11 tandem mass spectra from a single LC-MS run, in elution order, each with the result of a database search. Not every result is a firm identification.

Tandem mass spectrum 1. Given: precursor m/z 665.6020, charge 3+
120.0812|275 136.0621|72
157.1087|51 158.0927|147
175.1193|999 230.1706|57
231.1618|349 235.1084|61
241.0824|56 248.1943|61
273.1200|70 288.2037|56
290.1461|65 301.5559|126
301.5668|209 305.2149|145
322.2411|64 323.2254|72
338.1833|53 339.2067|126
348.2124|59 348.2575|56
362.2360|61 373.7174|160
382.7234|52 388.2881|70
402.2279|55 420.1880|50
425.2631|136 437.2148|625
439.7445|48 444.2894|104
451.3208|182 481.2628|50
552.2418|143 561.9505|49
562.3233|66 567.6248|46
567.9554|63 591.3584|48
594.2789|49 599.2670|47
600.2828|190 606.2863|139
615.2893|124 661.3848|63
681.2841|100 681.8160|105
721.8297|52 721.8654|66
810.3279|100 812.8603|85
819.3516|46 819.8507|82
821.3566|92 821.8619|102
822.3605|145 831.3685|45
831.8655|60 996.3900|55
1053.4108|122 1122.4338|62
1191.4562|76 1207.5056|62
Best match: (+304.21)-RFS(+79.97)S(+79.97)GGEEEDFDR (99%)
Assigned peaks: 120.0812 [immonium F]; 157.1087 [y1-H2O]; 158.0927 [y1-NH3]; 175.1193 [y1]; 231.1618 [b1++]; 273.1200 [y2-NH3]; 290.1461 [y2]; 305.2149 [whole tag]; 339.2067 [b3-H3PO4++]; 420.1880 [y3-NH3]; 437.2148 [y3]; 552.2418 [y4]; 591.3584 [b2-NH3]; 681.2841 [y5]; 810.3279 [y6]; 996.3900 [y8]; 1053.4108 [y9]; 1122.4338 [y10-H3PO4]

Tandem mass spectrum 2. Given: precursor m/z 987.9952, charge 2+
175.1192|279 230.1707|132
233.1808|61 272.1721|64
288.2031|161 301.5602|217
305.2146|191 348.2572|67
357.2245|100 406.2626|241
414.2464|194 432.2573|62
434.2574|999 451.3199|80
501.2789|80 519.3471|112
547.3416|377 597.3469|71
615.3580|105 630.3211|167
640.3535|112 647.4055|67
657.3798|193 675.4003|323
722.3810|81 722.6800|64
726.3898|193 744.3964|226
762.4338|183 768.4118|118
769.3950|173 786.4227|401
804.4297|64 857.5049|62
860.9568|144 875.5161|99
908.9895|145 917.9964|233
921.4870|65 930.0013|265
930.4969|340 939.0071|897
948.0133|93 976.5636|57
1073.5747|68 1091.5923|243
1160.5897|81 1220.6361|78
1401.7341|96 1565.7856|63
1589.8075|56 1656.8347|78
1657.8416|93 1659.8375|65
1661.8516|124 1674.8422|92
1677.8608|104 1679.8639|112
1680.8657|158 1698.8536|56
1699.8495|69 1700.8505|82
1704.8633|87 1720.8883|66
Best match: (+304.21)-EIQSITDESRGS(+79.97)IR (80%); else (+304.21)-EIQSITDES(+79.97)RGSIR (15%)
The fragments leave the site open.
Assigned peaks (top candidate): 175.1192 [y1]; 288.2031 [y2]; 305.2146 [whole tag]; 357.2245 [y3-H3PO4]; 406.2626 [a1]; 414.2464 [y4-H3PO4]; 434.2574 [b1]; 519.3471 [a2]; 547.3416 [b2]; 647.4055 [a3]; 675.4003 [b3]; 722.3810 [y13-H3PO4++]; 762.4338 [b4]; 786.4227 [y7-H3PO4]; 857.5049 [b5-H2O]; 875.5161 [b5]; 939.0071 [p-H3PO4++]; 976.5636 [b6]; 1073.5747 [b7-H2O]; 1091.5923 [b7]; 1220.6361 [b8]; 1589.8075 [b12-H3PO4]

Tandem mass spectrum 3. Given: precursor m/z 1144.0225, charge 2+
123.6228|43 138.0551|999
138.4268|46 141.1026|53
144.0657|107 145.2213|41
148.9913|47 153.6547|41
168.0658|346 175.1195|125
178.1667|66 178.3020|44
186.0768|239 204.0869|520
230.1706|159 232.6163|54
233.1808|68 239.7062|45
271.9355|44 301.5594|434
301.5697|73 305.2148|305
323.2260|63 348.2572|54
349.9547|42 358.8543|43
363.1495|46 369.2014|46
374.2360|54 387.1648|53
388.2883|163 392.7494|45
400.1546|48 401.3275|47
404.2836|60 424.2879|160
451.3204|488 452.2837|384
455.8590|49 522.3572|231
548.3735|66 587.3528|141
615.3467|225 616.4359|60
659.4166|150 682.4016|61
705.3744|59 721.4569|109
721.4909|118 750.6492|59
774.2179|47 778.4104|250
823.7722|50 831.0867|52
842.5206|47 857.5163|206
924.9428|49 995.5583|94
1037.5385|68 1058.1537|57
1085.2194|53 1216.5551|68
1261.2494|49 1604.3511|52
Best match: (+304.21)-FYYSSGSS(+79.97)S(+79.97)PTHAK(+304.21) (20%); else (+304.21)-FYYS(+79.97)SGSSS(+79.97)PTHAK(+304.21) (15%); else (+304.21)-FYYSS(+79.97)GSSS(+79.97)PTHAK(+304.21) (15%); else (+304.21)-FYYSSGS(+79.97)SS(+79.97)PTHAK(+304.21) (10%)
The fragments leave the site open.
Assigned peaks (top candidate): 305.2148 [whole tag]; 424.2879 [a1]; 451.3204 [y1]; 452.2837 [b1]; 522.3572 [y2]; 587.3528 [a2]; 615.3467 [b2]; 659.4166 [y3]; 778.4104 [b3]; 857.5163 [y5]

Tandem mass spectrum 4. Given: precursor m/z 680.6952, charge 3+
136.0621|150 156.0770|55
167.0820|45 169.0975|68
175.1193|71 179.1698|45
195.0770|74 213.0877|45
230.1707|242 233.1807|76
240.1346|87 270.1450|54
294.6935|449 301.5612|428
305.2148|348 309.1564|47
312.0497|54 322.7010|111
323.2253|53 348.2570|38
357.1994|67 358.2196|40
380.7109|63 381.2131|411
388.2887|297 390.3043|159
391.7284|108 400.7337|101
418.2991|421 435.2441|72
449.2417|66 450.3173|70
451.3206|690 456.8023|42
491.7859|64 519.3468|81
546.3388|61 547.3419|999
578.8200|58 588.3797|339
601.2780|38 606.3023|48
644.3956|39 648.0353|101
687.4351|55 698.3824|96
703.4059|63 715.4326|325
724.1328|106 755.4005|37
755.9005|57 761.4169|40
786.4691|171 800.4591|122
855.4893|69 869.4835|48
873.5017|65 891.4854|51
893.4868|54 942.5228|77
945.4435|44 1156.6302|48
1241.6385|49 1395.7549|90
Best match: (+304.21)-LEPAASSLS(+79.97)PDHK(+304.21) (99%)
Assigned peaks: 169.0975 [PA internal]; 213.0877 [PD internal]; 240.1346 [PAA internal]; 294.6935 [y2++]; 305.2148 [whole tag]; 390.3043 [a1]; 391.7284 [y4-H2O++]; 400.7337 [y4++]; 418.2991 [b1]; 435.2441 [y5-H3PO4++]; 451.3206 [y1]; 491.7859 [y6-H3PO4++]; 519.3468 [a2]; 547.3419 [b2]; 578.8200 [y8-H3PO4++]; 588.3797 [y2]; 644.3956 [b3]; 648.0353 [p-H3PO4+++]; 687.4351 [a4]; 698.3824 [y11-H3PO4++]; 703.4059 [y3]; 715.4326 [b4]; 786.4691 [b5]; 800.4591 [y4]; 855.4893 [b6-H2O]; 869.4835 [y5-H3PO4]; 873.5017 [b6]; 942.5228 [b7-H2O]; 1156.6302 [y8-H3PO4]; 1395.7549 [y11-H3PO4]

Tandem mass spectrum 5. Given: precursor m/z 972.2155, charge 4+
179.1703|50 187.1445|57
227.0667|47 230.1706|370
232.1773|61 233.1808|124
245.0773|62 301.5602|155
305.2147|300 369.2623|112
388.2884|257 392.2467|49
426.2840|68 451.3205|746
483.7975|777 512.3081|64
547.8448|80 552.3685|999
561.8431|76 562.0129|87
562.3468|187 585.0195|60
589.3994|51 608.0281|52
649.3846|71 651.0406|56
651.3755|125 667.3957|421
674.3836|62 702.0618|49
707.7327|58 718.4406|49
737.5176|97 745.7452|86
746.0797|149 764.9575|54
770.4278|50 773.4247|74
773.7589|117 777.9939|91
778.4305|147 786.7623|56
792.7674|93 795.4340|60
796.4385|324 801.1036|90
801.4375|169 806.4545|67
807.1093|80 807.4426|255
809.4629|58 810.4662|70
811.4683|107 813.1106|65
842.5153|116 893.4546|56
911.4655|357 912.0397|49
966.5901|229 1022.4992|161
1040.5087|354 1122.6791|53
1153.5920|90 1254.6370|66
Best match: (+304.21)-K(+304.21)NDMDEPPPLDY(+79.97)GS(+79.97)GEDDGK(+304.21)SDK(+304.21) (35%); else (+304.21)-K(+304.21)NDMDEPPPLDYGS(+79.97)GEDDGK(+304.21)S(+79.97)DK(+304.21) (15%); else (+304.21)-K(+304.21)NDMDEPPPLDY(+79.97)GSGEDDGK(+304.21)S(+79.97)DK(+304.21) (10%)
The fragments leave the site open.
Assigned peaks (top candidate): 305.2147 [whole tag]; 369.2623 [b1++]; 426.2840 [b2++]; 451.3205 [y1]; 483.7975 [b3++]; 737.5176 [b1]; 966.5901 [b3]

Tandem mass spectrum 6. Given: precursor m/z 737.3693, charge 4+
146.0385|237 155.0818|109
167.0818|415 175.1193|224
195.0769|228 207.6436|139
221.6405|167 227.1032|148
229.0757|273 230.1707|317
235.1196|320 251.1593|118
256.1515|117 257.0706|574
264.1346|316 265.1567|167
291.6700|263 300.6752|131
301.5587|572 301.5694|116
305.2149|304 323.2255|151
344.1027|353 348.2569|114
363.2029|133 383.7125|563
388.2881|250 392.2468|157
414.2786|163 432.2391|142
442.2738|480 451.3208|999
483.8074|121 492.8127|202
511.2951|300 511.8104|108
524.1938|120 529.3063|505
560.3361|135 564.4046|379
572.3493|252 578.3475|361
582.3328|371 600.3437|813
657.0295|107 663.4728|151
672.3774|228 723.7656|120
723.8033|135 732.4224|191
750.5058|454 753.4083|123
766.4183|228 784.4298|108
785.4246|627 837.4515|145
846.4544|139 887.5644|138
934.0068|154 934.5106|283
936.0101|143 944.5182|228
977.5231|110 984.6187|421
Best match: (+304.21)-HSAPS(+79.97)PPVSVGS(+79.97)EEHPHSVLK(+304.21) (85%); else (+304.21)-HSAPS(+79.97)PPVS(+79.97)VGSEEHPHSVLK(+304.21) (15%)
The fragments leave the site open.
Assigned peaks (top candidate): 221.6405 [b1++]; 235.1196 [HP internal]; 256.1515 [b2-H2O++]; 265.1567 [b2++]; 291.6700 [b3-H2O++]; 300.6752 [b3++]; 305.2149 [whole tag]; 383.7125 [b5-H3PO4++]; 414.2786 [a1]; 432.2391 [b6-H3PO4++]; 442.2738 [b1]; 451.3208 [y1]; 483.8074 [y6-H2O++]; 492.8127 [y6++]; 511.2951 [b2-H2O]; 529.3063 [b2]; 564.4046 [y2]; 572.3493 [a3]; 582.3328 [b3-H2O]; 600.3437 [b3]; 663.4728 [y3]; 750.5058 [y4]; 753.4083 [y11-H3PO4++]; 766.4183 [b5-H3PO4]; 846.4544 [y13-H3PO4++]; 887.5644 [y5]; 944.5182 [y15-H3PO4++]; 984.6187 [y6]

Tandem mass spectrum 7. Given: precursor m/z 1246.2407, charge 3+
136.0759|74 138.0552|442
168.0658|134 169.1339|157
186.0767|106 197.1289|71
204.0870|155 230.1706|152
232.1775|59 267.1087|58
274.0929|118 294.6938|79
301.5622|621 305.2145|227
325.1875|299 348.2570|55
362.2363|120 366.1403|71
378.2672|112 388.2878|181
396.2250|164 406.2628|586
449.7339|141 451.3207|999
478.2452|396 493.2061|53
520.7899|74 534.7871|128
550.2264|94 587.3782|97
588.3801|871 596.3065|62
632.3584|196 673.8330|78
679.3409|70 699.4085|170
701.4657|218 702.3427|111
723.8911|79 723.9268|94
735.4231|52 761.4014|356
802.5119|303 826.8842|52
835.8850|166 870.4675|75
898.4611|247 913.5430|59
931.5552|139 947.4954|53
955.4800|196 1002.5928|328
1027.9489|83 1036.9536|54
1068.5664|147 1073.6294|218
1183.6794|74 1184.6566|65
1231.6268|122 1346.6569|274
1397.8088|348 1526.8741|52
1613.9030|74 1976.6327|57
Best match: (+304.21)-TPEEHGLYDGS(+79.97)TDEES(+79.97)GAPVQAAETLHK(+304.21) (35%); else (+304.21)-TPEEHGLYDGS(+79.97)T(+79.97)DEESGAPVQAAETLHK(+304.21) (35%); else (+304.21)-TPEEHGLYDGST(+79.97)DEES(+79.97)GAPVQAAETLHK(+304.21) (25%)
The fragments leave the site open.
Assigned peaks (top candidate): 136.0759 [immonium Y]; 169.1339 [PV-CO internal]; 197.1289 [PV internal]; 267.1087 [EH internal]; 294.6938 [y2++]; 305.2145 [whole tag]; 325.1875 [PVQ internal]; 378.2672 [a1]; 396.2250 [APVQ internal]; 406.2628 [b1]; 449.7339 [b5++]; 451.3207 [y1]; 478.2452 [b6++]; 493.2061 [PEEH internal]; 534.7871 [b7++]; 550.2264 [PEEHG internal]; 588.3801 [y2]; 596.3065 [PVQAAE internal]; 632.3584 [b3]; 673.8330 [b9++]; 699.4085 [y10++]; 701.4657 [y3]; 702.3427 [b10++]; 761.4014 [b4]; 802.5119 [y4]; 870.4675 [a5]; 898.4611 [b5]; 913.5430 [y5-H2O]; 931.5552 [y5]; 955.4800 [b6]; 1002.5928 [y6]; 1068.5664 [b7]; 1073.6294 [y7]; 1183.6794 [y8-H2O]; 1184.6566 [y8-NH3]; 1231.6268 [b8]; 1346.6569 [b9]; 1397.8088 [y10]

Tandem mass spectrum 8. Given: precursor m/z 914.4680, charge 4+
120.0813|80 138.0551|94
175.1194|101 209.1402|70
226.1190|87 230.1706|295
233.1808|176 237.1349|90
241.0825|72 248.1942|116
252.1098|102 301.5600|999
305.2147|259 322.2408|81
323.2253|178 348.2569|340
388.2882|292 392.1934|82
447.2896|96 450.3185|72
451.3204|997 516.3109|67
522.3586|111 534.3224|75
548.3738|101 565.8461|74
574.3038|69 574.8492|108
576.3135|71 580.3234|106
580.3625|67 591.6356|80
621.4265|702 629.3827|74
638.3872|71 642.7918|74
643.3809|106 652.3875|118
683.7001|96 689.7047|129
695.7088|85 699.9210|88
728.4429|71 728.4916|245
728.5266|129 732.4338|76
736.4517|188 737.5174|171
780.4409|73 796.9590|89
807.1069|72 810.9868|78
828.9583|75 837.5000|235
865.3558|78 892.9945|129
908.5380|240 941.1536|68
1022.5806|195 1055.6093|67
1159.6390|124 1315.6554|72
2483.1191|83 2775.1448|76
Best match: (+304.21)-K(+304.21)SS(+79.97)SS(+79.97)VHLM(+15.99)EPQTTVVHNATDGIK(+304.21) (40%); else (+304.21)-K(+304.21)S(+79.97)SSS(+79.97)VHLM(+15.99)EPQTTVVHNATDGIK(+304.21) (20%); else (+304.21)-K(+304.21)SS(+79.97)S(+79.97)SVHLM(+15.99)EPQTTVVHNATDGIK(+304.21) (20%); else (+304.21)-K(+304.21)S(+79.97)SS(+79.97)SVHLM(+15.99)EPQTTVVHNATDGIK(+304.21) (10%)
The fragments leave the site open.
Assigned peaks (top candidate): 305.2147 [whole tag]; 447.2896 [b3-H3PO4++]; 451.3204 [y1]; 574.3038 [b5-H3PO4++]; 580.3234 [y8++]; 621.4265 [y3]; 736.4517 [y4]; 737.5174 [b1]; 780.4409 [y12++]; 837.5000 [y5]; 892.9945 [y14++]; 908.5380 [y6]; 1022.5806 [y7]; 1159.6390 [y8]

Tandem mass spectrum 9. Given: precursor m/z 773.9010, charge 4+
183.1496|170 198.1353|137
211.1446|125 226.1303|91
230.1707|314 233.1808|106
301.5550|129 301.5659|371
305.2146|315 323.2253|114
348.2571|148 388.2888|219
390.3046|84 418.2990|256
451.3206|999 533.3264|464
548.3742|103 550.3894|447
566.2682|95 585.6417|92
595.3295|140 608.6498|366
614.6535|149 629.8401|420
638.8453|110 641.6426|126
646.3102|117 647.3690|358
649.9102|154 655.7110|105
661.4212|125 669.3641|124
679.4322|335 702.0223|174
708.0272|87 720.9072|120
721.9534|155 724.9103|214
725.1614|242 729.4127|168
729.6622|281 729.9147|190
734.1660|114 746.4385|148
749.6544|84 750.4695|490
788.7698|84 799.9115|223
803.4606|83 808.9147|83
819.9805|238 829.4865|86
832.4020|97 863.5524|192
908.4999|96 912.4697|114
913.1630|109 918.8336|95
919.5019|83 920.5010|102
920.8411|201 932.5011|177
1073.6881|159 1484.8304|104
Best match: (+304.21)-LDNVGETRS(+79.97)PQDRS(+79.97)PILAEVK(+304.21) (99%)
Assigned peaks: 183.1496 [PI-CO internal]; 211.1446 [PI internal]; 305.2146 [whole tag]; 390.3046 [a1]; 418.2990 [b1]; 451.3206 [y1]; 533.3264 [b2]; 550.3894 [y2]; 595.3295 [b8++]; 629.8401 [b9-H3PO4++]; 647.3690 [b3]; 649.9102 [y9-H3PO4++]; 661.4212 [y3-H2O]; 679.4322 [y3]; 729.4127 [b4-NH3]; 746.4385 [b4]; 750.4695 [y4]; 799.9115 [b12-H3PO4++]; 803.4606 [b5]; 819.9805 [y12-H3PO4++]; 863.5524 [y5]; 932.5011 [b6]; 1073.6881 [y7]

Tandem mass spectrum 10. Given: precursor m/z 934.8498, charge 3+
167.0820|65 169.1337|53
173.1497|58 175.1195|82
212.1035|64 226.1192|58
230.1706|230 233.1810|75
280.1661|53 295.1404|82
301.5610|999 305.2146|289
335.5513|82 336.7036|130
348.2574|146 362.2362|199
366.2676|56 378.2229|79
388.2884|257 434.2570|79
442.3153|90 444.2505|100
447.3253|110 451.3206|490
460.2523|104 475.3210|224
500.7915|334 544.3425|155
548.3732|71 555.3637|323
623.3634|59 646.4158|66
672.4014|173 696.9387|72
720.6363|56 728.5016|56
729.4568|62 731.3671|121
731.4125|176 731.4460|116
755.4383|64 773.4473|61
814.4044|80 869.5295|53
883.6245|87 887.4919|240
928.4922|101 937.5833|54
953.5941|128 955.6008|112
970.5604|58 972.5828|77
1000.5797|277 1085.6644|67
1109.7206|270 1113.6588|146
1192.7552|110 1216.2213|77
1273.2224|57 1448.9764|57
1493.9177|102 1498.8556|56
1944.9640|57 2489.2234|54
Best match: (+304.21)-GIS(+79.97)QTNLITTVT(+79.97)PEK(+304.21)K(+304.21) (95%); else (+304.21)-GISQT(+79.97)NLITTVT(+79.97)PEK(+304.21)K(+304.21) (5%)
The fragments leave the site open.
Assigned peaks (top candidate): 305.2146 [whole tag]; 362.2362 [b1]; 442.3153 [y2++]; 447.3253 [a2]; 451.3206 [y1]; 475.3210 [b2]; 544.3425 [b3-H3PO4]; 555.3637 [y4++]; 646.4158 [y6-H3PO4++]; 672.4014 [b4-H3PO4]; 696.9387 [y7-H3PO4++]; 773.4473 [b5-H3PO4]; 883.6245 [y2]; 887.4919 [b6-H3PO4]; 1000.5797 [b7-H3PO4]; 1109.7206 [y4]; 1113.6588 [b8-H3PO4]; 1192.7552 [y5-H3PO4]; 1493.9177 [y8-H3PO4]

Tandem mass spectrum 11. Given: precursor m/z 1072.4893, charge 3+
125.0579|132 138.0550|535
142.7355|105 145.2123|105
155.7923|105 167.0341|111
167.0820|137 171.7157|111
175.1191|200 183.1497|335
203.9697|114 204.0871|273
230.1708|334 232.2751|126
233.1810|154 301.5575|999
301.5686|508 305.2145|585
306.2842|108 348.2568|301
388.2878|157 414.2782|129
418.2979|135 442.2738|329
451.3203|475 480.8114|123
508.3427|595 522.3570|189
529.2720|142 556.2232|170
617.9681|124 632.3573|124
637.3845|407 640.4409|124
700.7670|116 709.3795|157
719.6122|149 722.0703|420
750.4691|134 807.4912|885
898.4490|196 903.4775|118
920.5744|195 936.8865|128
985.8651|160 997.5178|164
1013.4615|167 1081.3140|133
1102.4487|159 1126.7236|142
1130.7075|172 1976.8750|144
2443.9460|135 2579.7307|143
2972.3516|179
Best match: (+304.21)-HGS(+79.97)GADSDYENT(+79.97)QSGDPLLGLEGK(+304.21) (15%); else (+304.21)-HGS(+79.97)GADSDYENTQS(+79.97)GDPLLGLEGK(+304.21) (15%); else (+304.21)-HGSGADS(+79.97)DYENT(+79.97)QSGDPLLGLEGK(+304.21) (15%); else (+304.21)-HGSGADS(+79.97)DYENTQS(+79.97)GDPLLGLEGK(+304.21) (15%)
The fragments leave the site open.
Assigned peaks (top candidate): 305.2145 [whole tag]; 414.2782 [a1]; 442.2738 [b1]; 451.3203 [y1]; 508.3427 [y2]; 556.2232 [b8++]; 637.3845 [y3]; 750.4691 [y4]; 807.4912 [y5]; 920.5744 [y6]; 985.8651 [b15++]; 1013.4615 [b8-H3PO4]; 1130.7075 [y8]

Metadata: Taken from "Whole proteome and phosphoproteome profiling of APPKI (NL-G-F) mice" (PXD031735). The sample material stems from Mus musculus. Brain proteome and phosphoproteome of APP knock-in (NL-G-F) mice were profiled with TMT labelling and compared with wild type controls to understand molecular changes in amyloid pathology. The sample: material: brain. Digestion of the proteins employed trypsin. MS2 spectra: HCD, acquired on Q Exactive HF.